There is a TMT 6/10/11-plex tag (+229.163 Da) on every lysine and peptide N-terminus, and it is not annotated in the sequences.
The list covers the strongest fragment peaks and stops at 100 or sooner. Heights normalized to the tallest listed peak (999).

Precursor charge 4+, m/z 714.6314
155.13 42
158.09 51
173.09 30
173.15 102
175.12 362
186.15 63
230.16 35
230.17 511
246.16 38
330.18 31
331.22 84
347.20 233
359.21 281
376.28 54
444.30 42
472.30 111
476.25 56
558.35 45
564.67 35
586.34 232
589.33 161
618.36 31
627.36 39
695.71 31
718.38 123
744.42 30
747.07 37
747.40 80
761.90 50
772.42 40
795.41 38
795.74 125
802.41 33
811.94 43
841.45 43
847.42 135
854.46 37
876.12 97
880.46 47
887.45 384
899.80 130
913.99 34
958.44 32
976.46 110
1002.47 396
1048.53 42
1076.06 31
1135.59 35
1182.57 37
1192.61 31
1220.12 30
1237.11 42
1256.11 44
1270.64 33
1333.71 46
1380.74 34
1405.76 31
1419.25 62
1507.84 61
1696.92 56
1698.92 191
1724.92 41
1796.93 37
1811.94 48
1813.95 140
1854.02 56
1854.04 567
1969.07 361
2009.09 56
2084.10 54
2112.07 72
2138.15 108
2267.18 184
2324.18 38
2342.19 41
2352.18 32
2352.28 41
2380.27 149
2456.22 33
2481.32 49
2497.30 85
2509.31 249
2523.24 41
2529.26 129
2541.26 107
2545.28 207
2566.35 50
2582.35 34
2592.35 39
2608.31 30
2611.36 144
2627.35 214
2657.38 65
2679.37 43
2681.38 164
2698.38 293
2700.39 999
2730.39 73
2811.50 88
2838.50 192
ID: ELNWDDYKKEEELETAR
Probability correct: 99%
Molecular formula: C118[13C]12H202N27[15N]3O41 | Monoisotopic mass: 2854.4957 Da | Precursor error: +0.3 ppm | Backbone bonds with an ion: 15 of 16 | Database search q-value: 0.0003 | Precursor neutral mass: 2854.496 Da
Fragment matches: y(11) at 1854.04, cleaved tag at 230.17, b(6) at 1002.47, b(5) at 887.45, y(1) at 175.12, y(12) at 1969.07, b(1) at 359.21, b(14) at 2509.31, y(3) at 347.20, b(3) at 586.34, b(12) at 2267.18, b(16) at 2681.38, y(5) at 589.33, b(13) at 2380.27, y(7) at 847.42, y(6) at 718.38, b(2) at 472.30, y(8) at 976.46, b(11) at 2138.15, y(16) at 2497.30, a(1) at 331.22, b(10) at 2009.09, y(4) at 476.25, y(13) at 2084.10, y(1)-NH3 at 158.09, b(8)++ at 761.90, a(14) at 2481.32, y(9) at 1333.71, a(3) at 558.35, a(2) at 444.30, a(13) at 2352.28, b(4) at 772.42, b(15)-H2O at 2592.35, b(9)+++ at 627.36, y(2) at 246.16, y(15)+++ at 795.41, y(14)++ at 1135.59, y(8)-H2O at 958.44, y(3)-NH3 at 330.18, y(15)++ at 1192.61, a(4) at 744.42, int. TA at 173.09

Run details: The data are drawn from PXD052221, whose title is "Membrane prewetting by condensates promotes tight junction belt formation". Sample: Canis lupus familiaris. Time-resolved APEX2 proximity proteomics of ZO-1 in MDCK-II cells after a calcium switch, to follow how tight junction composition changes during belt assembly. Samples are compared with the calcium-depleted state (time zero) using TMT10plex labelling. Sample details: strain: MDCK-II. Protein cleavage by trypsin. Analysis was carried out on Orbitrap Fusion Lumos.